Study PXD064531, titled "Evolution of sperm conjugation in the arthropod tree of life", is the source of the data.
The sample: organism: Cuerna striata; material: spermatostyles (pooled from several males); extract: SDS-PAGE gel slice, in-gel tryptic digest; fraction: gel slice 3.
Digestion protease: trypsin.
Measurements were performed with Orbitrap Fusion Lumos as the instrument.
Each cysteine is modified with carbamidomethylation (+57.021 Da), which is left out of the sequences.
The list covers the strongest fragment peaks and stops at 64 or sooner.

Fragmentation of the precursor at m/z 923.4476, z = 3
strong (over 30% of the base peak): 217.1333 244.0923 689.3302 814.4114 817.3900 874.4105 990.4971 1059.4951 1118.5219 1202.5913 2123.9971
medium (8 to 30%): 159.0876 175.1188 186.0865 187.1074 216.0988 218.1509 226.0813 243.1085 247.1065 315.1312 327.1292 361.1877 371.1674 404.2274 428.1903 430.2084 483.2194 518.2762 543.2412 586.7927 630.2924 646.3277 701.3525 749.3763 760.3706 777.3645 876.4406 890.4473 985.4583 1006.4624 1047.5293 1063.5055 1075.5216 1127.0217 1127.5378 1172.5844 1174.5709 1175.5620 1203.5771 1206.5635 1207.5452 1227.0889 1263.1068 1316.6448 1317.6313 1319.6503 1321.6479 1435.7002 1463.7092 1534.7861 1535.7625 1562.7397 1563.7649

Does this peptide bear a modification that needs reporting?
No modifications to list.

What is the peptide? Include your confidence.
SGPFGQIFRPDNFVFGQGGAGNNWAK (99%)

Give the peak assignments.
218.1509 (y2) | 404.2274 (y3) | 518.2762 (y4) | 689.3302 (y6) | 760.3706 (y7) | 817.3900 (y8) | 874.4105 (y9) | 1059.4951 (y11) | 1206.5635 (y12) | 990.4971 (b9) | 1202.5913 (b11) | 1316.6448 (b12) | 1463.7092 (b13) | 985.4583 (y10-NH3) | 1435.7002 (y14-NH3) | 371.1674 (b4-H2O) | 428.1903 (b5-H2O) | 186.0865 (internal GGA) | 243.1085 (internal GQG) | 327.1292 (internal PDN) | 361.1877 (internal NFV) | 430.2084 (internal PFGQ)

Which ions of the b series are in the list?
b9, b11, b12 and b13.